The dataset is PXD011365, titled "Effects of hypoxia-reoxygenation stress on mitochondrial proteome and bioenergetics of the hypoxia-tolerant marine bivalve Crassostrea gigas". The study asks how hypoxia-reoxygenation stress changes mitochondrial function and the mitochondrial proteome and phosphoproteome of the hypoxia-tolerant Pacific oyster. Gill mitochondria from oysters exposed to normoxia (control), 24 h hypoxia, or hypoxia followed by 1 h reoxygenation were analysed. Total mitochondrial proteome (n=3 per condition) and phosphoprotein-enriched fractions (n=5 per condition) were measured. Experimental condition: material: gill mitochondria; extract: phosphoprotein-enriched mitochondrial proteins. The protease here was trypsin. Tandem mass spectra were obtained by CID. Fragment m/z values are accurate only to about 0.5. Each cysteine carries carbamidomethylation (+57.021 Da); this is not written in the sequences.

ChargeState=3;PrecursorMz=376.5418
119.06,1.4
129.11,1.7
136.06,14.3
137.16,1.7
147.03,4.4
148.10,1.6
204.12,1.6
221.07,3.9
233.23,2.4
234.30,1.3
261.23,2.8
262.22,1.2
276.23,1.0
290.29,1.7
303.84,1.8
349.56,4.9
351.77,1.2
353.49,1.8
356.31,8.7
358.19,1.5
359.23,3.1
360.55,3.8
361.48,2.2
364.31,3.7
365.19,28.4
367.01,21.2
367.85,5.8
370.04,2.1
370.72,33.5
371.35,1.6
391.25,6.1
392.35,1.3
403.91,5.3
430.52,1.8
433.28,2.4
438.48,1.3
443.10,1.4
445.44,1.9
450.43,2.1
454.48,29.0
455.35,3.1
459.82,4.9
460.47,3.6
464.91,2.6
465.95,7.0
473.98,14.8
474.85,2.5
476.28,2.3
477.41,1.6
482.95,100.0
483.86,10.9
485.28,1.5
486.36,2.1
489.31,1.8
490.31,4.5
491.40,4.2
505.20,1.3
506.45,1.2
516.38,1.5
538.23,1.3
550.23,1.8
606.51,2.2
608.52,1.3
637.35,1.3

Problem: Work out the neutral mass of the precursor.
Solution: It is 1126.604 Da, since (m/z − 1.00728) × 3 gives that value.

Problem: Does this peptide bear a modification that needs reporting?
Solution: No reportable modification.

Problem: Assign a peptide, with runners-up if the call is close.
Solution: YGTSLSKPFK
Estimated confidence: high
Lower-ranked matches: YGTSISKPFK (very low)
Leucine and isoleucine cannot be told apart here.

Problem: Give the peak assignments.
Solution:
m/z 482.95: y9 2+
m/z 370.72: prec-H2O 3+
m/z 454.48: y8 2+
m/z 473.98: y9-H2O 2+
m/z 136.06: Imm-Y
m/z 391.25: y3
m/z 403.91: y7 2+
m/z 147.03: y1
m/z 221.07: b2
m/z 606.51: y5
m/z 392.35: y3 isotope

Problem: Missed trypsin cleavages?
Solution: None were missed.